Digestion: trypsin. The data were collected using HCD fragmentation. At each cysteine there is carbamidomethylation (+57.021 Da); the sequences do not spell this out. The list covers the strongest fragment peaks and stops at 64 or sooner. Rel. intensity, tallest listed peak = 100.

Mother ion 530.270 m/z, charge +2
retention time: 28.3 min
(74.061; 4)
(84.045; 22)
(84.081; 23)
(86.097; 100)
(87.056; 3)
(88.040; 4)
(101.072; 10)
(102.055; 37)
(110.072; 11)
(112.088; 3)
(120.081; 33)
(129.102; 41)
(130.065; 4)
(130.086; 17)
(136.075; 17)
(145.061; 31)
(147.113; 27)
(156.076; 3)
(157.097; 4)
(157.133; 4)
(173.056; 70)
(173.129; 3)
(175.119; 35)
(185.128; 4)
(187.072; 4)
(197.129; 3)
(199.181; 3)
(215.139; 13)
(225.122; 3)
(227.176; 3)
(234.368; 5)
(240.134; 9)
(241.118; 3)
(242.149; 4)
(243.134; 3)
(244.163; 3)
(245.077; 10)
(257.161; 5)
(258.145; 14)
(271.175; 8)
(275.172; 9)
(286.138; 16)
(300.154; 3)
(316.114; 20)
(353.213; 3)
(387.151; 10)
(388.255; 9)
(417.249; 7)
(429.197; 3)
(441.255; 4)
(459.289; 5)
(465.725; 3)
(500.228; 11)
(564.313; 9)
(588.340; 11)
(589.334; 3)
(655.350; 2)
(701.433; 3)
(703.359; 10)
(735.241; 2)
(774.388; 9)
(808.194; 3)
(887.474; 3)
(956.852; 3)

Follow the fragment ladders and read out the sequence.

Precursor at m/z 530.270 and 2+, hence neutral mass 1058.525 Da.

y series, reading in from the C-terminus, initial value water plus a proton (19.018):
y1 147.113: +128.095 = K
y2 275.172: +128.059 = Q
y3 388.255: +113.083 = L/I
y4 459.289: +71.034 = A
y5 588.340: +129.051 = E
y6 703.359: +115.019 = D
y7 774.388: +71.029 = A
y8 887.474: +113.086 = L/I
From the last y ion to the whole peptide (MH+): 172.06 = perhaps D + G (order unknown)

b ions: N-terminus first, starting mass one proton (1.007):
b ion 173.056: +172.049 = perhaps D + G (order unknown)
b ion 286.138: +113.082 = L/I

These singly charged ions give only part of the sequence: {172.049}LADEALQK. Read L as L or I.

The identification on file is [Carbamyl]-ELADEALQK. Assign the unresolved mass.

172.049 Da is [Carbamyl]-E, whose residues add up to 172.048.
Its calculated mass is 1058.524 Da, and the precursor gives 1058.525.

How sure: very strong
Fragment ions: 147.113 -> y1; 275.172 -> y2; 388.255 -> y3; 459.289 -> y4; 588.340 -> y5; 703.359 -> y6; 774.388 -> y7; 887.474 -> y8; 173.056 -> b1; 286.138 -> b2; 129.102 -> y1-H2O; 130.086 -> y1-NH3; 257.161 -> y2-H2O; 145.061 -> a1; 258.145 -> a2; 157.133 -> int LA-CO; 185.128 -> int LA; 187.072 -> int AD; 242.149 -> int LQ; 245.077 -> int DE; 300.154 -> int LAD; 316.114 -> int ADE; 387.151 -> int ADEA; 429.197 -> int LADE; 84.045 -> Imm-E-H2O; 84.081 -> Imm-K-NH3; 86.097 -> Imm-L/I; 88.040 -> Imm-D; 101.072 -> Imm-Q; 102.055 -> Imm-E